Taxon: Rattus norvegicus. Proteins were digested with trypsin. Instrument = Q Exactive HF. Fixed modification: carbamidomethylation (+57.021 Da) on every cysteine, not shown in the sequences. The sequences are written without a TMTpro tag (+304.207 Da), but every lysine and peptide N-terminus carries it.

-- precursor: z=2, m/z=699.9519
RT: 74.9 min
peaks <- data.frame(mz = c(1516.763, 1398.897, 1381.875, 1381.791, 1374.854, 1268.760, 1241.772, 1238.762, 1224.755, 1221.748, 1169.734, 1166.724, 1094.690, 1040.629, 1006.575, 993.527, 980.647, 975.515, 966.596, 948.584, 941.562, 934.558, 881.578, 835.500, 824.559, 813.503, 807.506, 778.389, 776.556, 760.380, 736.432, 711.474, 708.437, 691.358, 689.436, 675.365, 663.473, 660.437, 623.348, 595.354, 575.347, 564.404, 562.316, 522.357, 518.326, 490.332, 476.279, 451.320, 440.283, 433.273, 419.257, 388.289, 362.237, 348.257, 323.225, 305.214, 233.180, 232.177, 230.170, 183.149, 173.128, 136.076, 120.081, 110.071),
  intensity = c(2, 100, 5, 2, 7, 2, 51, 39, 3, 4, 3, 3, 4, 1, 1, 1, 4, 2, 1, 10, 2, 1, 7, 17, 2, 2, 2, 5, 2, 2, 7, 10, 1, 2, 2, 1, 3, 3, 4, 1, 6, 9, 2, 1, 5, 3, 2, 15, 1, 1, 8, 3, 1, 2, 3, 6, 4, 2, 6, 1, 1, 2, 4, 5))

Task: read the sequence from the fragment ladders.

For precursor m/z 699.9519 and charge 2+: neutral mass 1397.889 Da.

y series, C-terminal end first, starting from the mass of water plus a proton (19.018):
y1 451.320: +432.302 = K(+304.21)
y2 564.404: +113.084 = L/I
y3 663.473: +99.069 = V
y4 776.556: +113.083 = L/I
Final y -> MH+: 622.34 = a gap, not read here

With a proton (1.007) as the starting point, the b ladder from the N-terminus reads:
b1 362.237: +361.230 = G with the terminal +304.21
b2 476.279: +114.042 = N
b3 623.348: +147.069 = F
b4 736.432: +113.084 = L/I
b5 835.500: +99.068 = V
b6 948.584: +113.084 = L/I
Subtract the last b ion from the whole peptide (MH+, less water): 432.30 = K(+304.21)

Match: GNFLVLK, calculated mass 1397.889 Da. These steps cannot tell L from I.

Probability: 90%
Labelled peaks:
120.081 Imm-F
305.214 whole tag
362.237 b1
451.320 y1
476.279 b2
564.404 y2
595.354 a3
623.348 b3
663.473 y3
708.437 a4
736.432 b4
776.556 y4
807.506 a5
835.500 b5
948.584 b6
1398.897 precursor
Probable co-eluting peptide: NVGIFLK (2+, m/z 699.95): b2 518.326, b3 575.347, y3 711.474, y4 824.559, y5 881.578, y6 980.647